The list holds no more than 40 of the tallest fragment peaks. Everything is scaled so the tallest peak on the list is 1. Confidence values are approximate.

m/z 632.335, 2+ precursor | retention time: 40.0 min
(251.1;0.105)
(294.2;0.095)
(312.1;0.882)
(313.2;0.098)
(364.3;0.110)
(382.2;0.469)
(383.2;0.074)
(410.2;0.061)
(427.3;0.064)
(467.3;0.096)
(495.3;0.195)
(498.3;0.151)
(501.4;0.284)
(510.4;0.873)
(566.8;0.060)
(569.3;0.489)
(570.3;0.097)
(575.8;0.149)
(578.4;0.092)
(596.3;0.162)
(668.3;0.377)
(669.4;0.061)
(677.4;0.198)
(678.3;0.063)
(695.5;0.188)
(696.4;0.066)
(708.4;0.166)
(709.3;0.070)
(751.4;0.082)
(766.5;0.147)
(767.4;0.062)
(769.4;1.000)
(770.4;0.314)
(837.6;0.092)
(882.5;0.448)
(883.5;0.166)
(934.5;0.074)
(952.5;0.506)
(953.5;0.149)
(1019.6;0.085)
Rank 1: IMHLTVAADHR
Confidence: secure, 99%
PTMs: none; Monoisotopic mass: 1262.6554 Da; Explained intensity: 94%; Bond coverage: 9 of 10; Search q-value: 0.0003; From protein: Dihydrolipoamide acetyltransferase (aceF, Q600F2); Location: 269-279; Taxon: Mesomycoplasma hyopneumoniae; Observed mass: 1262.655 Da; Stretches of unproven order: H10-R11
Fragment assignments:
mz,ion
312.1,y2
427.3,y3
498.3,y4
569.3,y5
668.3,y6
769.4,y7
882.5,y8
1019.6,y9
510.4,y9^2+
575.8,y10^2+
382.2,b3
495.3,b4
596.3,b5
695.5,b6
766.5,b7
837.6,b8
952.5,b9
294.2,y2-H2O
751.4,y7-H2O
501.4,y9-H2O^2+
566.8,y10-H2O^2+
364.3,b3-H2O
578.4,b5-H2O
677.4,b6-H2O
934.5,b9-H2O
467.3,a4
383.2,b3 isotope
570.3,y5 isotope
669.4,y6 isotope
678.3,b6-H2O isotope
696.4,b6 isotope
767.4,b7 isotope
770.4,y7 isotope
883.5,y8 isotope
953.5,b9 isotope

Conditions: Species in the dataset: Mesomycoplasma hyopneumoniae 232 and Mycoplasma feriruminatoris. Experimental condition: strain: 232; material: cells; medium: Hayflick medium without glucose with 0.5% sodium pyruvate; time: 48 h growth. Cleavage enzyme: trypsin. Instrument: LTQ Orbitrap Velos, CID. Fragment m/z values are accurate only to about 0.5.